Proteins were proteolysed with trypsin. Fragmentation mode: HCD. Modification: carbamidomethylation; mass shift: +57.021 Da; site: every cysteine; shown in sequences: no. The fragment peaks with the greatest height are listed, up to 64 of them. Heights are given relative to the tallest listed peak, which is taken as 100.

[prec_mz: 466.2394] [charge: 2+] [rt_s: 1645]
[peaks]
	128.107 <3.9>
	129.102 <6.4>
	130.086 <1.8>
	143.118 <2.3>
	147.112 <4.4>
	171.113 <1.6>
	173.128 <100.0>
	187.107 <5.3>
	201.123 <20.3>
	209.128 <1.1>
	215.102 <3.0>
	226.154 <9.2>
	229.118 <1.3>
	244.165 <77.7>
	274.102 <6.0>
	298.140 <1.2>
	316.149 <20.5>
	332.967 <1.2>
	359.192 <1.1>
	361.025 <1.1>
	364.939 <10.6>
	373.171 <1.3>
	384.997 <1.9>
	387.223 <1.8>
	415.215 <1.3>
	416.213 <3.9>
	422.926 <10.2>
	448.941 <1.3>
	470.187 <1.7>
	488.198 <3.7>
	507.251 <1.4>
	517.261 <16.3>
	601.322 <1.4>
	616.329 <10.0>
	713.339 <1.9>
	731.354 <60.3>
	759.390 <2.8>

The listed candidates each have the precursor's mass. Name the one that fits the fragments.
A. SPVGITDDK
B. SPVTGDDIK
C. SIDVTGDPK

Option C: SIDVTGDPK. Counting the matched b and y ions gives 1 for A, 1 for B and 10 for C.

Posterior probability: 0.99
What each peak is:
129.102 → y1-18
130.086 → y1-17
147.112 → y1
173.128 → a2
187.107 → DV-28 internal
201.123 → b2
215.102 → DV internal
226.154 → y2-18
229.118 → ID internal
244.165 → y2
274.102 → TGD internal
298.140 → b3-18
316.149 → b3
359.192 → y3
373.171 → DVTG internal
387.223 → a4
415.215 → b4
416.213 → y4
517.261 → y5
616.329 → y6
713.339 → y7-18
731.354 → y7